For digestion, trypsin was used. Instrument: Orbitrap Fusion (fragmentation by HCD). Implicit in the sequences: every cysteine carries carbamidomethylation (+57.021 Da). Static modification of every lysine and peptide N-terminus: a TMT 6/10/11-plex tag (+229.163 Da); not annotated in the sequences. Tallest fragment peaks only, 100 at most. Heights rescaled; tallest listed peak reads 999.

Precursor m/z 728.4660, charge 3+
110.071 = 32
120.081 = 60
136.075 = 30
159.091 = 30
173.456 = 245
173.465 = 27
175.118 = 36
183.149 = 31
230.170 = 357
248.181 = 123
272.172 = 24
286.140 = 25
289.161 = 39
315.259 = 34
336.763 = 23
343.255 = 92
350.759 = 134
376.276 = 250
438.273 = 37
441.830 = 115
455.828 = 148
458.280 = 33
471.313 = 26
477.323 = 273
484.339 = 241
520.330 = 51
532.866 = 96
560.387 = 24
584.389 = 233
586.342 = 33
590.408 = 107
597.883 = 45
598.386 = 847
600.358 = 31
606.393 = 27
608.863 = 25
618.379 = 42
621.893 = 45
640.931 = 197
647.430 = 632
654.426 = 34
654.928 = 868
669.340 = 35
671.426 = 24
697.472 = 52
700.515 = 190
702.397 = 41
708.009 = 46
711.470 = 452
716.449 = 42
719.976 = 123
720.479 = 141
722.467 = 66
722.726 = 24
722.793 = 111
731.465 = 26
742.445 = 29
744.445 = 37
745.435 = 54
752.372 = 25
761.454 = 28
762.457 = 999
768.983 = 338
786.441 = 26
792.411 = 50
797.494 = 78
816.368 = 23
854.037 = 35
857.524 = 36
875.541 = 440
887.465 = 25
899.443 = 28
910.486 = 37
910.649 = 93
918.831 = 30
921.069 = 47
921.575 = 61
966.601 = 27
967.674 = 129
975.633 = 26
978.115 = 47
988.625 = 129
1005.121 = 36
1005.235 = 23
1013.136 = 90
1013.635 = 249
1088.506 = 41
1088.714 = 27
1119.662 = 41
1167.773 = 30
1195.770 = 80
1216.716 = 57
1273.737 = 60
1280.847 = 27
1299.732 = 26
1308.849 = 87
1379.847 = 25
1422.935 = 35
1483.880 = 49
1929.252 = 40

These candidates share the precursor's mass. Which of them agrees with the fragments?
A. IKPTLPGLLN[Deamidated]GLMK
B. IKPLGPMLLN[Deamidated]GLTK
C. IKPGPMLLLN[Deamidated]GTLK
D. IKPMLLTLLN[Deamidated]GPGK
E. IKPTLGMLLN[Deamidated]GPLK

IKPLGPMLLN[Deamidated]GLTK, candidate B. b and y ions that find a matching peak: 7 for A, 31 for B, 20 for C, 8 for D and 7 for E.

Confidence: almost certain
Annotation:
- 376.28: y1 +K
- 477.32: y2 +T
- 590.41: y3 +L
- 647.43: y4 +G
- 762.46: y5 +N[Deamidated]
- 875.54: y6 +L
- 438.27: y6 2+
- 988.63: y7 +L
- 1119.66: y8 +M
- 1216.72: y9 +P
- 608.86: y9 2+
- 1273.74: y10 +G
- 1483.88: y12 +PL
- 742.45: y12 2+
- 921.07: y13 2+ +K
- 343.26: b1 +I
- 700.52: b2 +K
- 350.76: b2 2+
- 910.65: b4 +PL
- 455.83: b4 2+
- 967.67: b5 +G
- 484.34: b5 2+
- 532.87: b6 2+ +P
- 1195.77: b7 +M
- 598.39: b7 2+
- 1308.85: b8 +L
- 654.93: b8 2+
- 711.47: b9 2+ +L
- 768.98: b10 2+ +N[Deamidated]
- 797.49: b11 2+ +G
- 854.04: b12 2+ +L
- 744.45: y5-H2O
- 745.44: y5-NH3
- 857.52: y6-H2O
- 315.26: a1
- 1167.77: a7
- 1280.85: a8
- 722.47: prec-H2O 3+
- 722.79: prec-NH3 3+
- 286.14: internal LN[Deamidated]G
- 230.17: whole tag
- 921.58: y13 2+ isotope